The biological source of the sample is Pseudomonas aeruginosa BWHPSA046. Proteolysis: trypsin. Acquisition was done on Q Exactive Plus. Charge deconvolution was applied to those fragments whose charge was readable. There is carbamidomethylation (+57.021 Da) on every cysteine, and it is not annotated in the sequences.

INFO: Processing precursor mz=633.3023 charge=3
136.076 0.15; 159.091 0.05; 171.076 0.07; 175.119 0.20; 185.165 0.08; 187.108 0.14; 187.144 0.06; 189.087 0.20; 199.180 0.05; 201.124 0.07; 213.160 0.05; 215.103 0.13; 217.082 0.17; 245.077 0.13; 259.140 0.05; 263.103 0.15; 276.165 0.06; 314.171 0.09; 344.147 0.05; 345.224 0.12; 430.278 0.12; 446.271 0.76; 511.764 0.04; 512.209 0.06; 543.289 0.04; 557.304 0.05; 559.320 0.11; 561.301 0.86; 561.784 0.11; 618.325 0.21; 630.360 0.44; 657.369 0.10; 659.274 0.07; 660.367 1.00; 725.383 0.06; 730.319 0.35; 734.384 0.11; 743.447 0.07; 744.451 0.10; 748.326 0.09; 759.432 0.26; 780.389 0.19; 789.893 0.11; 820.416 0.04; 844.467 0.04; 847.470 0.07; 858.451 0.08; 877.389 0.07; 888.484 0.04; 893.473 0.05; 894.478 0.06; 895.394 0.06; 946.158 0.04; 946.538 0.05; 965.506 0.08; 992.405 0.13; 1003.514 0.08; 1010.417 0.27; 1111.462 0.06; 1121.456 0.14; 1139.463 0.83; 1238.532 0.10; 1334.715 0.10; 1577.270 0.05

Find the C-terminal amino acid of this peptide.
The residue is arginine (R).

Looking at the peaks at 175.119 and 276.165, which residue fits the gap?
The spacing comes out at 101.046. That corresponds to threonine (T), residue mass 101.048.

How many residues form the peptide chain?
Number of residues: 16.

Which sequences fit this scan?
EEDRFAFDEVVDGITR
Assignment confidence: firm, 99%

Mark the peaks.
175.119  y1
276.165  y2
446.271  y4
561.301  y5
660.367  y6
759.432  y7
888.484  y8
1003.514  y9
820.416  y14(2+)
748.326  b6
895.394  b7
1010.417  b8
1139.463  b9
1238.532  b10
259.140  y2-NH3
543.289  y5-H2O
512.209  b4-H2O
659.274  b5-H2O
730.319  b6-H2O
877.389  b7-H2O
992.405  b8-H2O
1121.456  b9-H2O
1111.462  a9
187.108  int(VD-CO)
215.103  int(VD)
217.082  int(ED-CO)
245.077  int(ED)
263.103  int(FD)
314.171  int(VVD)
344.147  int(DEV)

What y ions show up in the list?
y1, y2, y4, y5, y6, y7, y8, y9 and y14.

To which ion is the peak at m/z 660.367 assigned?
The ion observed at m/z 660.367 is y6. It represents the last 6 residues (VDGITR), charge 1+.

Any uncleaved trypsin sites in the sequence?
1, C-terminal to R4.

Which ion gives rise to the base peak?
The ion at m/z 660.367 is y6, corresponding to the last 6 residues (VDGITR), charge 1+.